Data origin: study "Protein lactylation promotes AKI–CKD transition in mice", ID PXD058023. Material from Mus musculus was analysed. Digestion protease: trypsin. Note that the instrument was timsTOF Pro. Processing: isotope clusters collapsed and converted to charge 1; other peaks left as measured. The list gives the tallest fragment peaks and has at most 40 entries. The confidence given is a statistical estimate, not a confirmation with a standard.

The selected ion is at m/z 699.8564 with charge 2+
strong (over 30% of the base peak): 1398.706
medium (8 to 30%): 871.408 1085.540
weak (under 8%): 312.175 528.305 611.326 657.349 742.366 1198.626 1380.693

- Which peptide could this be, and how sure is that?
  1. AEIK[hydroxyisobutyryl]EMGEIHR	fairly high, 90%

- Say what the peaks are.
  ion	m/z
precursor	1398.706
y7	871.408
y8	1085.540
y9	1198.626
y6	742.366
b4	528.305
y5	611.326
b5	657.349
y2	312.175

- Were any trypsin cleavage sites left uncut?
  Missed cleavages: none.

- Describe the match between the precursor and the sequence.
  That is an error of +0.7 ppm, since the calculated m/z is 699.8559.

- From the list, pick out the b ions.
  b4 and b5.

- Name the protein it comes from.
  Epithelial cell adhesion molecule (Epcam, Q99JW5), residues 301 to 311; it is shared, with other genes numbering 1.